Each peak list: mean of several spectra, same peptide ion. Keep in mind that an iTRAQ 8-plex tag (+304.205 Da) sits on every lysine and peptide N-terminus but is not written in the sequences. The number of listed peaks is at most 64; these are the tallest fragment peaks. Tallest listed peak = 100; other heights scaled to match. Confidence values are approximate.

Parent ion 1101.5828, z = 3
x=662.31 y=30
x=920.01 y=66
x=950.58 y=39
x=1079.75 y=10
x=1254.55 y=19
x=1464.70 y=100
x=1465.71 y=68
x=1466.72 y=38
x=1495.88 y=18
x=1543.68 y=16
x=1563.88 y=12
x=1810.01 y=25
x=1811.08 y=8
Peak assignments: y5 662.31, y11 1254.55, y13 +PI 1464.70, y14 +V 1563.88, b6 950.58, b8 +KI 1495.88, b11²⁺ +PFV 920.01, y13 iso1 1465.71
Candidate peptides:
1. VGYNPDKIPFVPISGFEGDNMIER, 90%
Mods: only the fixed ones | Chemical formula: C136[13C]14H232N36[15N]2O43S | Matched intensity: 79% | Bond coverage: 6 of 23 | Order taken from the database: V1-D6, K7-I8, P9-F10, P12-I13, S14-D19, N20-R24

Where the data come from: organism=Arabidopsis thaliana. Peptides were fragmented with CID. Low-resolution MS/MS; allow 0.5 m/z on fragment masses.